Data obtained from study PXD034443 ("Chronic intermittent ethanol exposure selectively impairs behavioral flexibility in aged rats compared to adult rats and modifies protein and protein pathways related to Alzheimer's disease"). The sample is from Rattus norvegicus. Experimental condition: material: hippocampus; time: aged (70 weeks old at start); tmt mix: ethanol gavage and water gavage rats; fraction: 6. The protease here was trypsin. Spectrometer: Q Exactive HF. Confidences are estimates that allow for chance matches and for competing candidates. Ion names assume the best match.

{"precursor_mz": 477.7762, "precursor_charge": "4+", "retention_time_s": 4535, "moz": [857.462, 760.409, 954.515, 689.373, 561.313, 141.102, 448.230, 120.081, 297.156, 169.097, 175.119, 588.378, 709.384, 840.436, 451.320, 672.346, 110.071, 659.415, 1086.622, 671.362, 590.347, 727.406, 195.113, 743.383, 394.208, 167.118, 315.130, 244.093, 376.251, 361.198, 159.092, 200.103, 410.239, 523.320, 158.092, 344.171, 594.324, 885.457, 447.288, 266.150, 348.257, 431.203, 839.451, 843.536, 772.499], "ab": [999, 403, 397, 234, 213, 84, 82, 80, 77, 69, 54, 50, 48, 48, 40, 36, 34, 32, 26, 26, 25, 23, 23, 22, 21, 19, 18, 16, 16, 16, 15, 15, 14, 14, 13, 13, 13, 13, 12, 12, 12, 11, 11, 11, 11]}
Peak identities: 451.320: y1 +K(+304.21), 588.378: y2 +H, 659.415: y3 +A, 772.499: y4 +L, 843.536: y5 +A, 1086.622: y7 +DQ, 376.251: b1 +(+304.21)-A, 447.288: b2 +A, 709.384: b4 +DF, 348.257: a1, 110.071: imm H, 120.081: imm F
Interpretation: (+304.21)-AADFIDQALAHK(+304.21)
P(correct): 0.90
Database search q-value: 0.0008 | Taxon: Rattus norvegicus | Precursor neutral mass: 1907.076 Da